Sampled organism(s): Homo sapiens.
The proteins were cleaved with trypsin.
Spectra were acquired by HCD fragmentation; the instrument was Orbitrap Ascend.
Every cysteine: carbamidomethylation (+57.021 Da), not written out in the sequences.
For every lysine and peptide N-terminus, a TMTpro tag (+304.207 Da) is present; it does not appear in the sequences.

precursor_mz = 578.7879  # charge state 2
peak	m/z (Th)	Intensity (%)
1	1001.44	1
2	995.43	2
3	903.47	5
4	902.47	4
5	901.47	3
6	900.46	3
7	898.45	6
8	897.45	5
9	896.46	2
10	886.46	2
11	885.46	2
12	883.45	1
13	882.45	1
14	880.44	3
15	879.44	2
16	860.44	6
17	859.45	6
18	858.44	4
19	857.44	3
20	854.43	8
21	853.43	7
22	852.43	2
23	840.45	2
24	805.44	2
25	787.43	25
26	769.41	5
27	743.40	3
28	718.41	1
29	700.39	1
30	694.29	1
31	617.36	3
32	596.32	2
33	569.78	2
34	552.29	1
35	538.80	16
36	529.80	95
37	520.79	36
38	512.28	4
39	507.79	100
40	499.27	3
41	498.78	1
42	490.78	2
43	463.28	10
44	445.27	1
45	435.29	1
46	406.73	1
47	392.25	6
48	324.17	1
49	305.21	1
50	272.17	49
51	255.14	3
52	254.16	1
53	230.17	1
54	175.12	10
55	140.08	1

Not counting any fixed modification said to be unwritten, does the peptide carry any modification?
Yes, namely phosphorylation on S6.

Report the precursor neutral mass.
1155.561 Da, from (m/z − 1.00728) × 2.

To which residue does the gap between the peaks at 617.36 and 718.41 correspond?
Observed 101.05, residue mass 101.05, matched to threonine (T).

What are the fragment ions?
mz,ion
175.12,y1 +R
272.17,y2 +P
694.29,y6
392.25,b1 +S
463.28,b2 +A
617.36,b4 +PG
718.41,b5 +T
254.16,y2-18
255.14,y2-17
596.32,y6-98
445.27,b2-18
700.39,b5-18
787.43,b6-98
435.29,a2
529.80,p-98^2+
569.78,p-18^2+
305.21,cleaved tag

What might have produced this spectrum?
SAPGTS[Phospho]PR
Certainty: 99%

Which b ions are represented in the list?
b1, b2, b4 and b5.

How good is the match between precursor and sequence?
Computed m/z 578.7878, giving +0.2 ppm error.

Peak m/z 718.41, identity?
The peak at m/z 718.41 is the ion b5, which here means the first 5 residues (SAPGT), charge 1+.